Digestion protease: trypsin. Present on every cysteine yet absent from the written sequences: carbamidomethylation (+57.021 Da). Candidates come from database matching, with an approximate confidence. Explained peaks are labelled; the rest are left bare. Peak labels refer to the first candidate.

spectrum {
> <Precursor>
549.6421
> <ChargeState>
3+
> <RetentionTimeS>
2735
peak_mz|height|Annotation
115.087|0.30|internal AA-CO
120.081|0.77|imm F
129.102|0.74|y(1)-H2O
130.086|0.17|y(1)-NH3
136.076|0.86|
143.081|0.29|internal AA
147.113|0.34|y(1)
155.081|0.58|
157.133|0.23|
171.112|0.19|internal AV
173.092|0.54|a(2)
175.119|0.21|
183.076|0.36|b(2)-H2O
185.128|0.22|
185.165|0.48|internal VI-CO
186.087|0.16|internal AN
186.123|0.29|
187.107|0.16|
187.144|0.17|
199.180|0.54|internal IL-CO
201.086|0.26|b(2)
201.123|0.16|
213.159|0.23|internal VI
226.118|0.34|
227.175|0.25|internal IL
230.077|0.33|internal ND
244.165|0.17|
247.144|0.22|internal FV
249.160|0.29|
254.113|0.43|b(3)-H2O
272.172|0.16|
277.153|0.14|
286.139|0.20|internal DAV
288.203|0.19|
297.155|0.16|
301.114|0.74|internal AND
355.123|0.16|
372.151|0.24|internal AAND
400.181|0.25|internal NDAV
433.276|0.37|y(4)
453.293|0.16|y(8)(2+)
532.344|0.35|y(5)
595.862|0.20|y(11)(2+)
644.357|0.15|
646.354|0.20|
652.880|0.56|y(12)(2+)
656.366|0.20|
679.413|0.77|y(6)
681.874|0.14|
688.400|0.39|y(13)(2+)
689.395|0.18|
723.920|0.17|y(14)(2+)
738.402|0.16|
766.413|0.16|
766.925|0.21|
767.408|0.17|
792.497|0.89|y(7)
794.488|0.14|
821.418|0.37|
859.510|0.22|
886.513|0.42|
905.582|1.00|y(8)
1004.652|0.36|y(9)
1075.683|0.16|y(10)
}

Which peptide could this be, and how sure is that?
EAAANDAVILFVGTKK (firm, 99%)

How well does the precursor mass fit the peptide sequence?
+0.3 ppm, based on a calculated m/z of 549.6419.

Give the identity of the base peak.
m/z: 905.582 | Ion: y(8) | Description: the last 8 residues (ILFVGTKK), charge 1+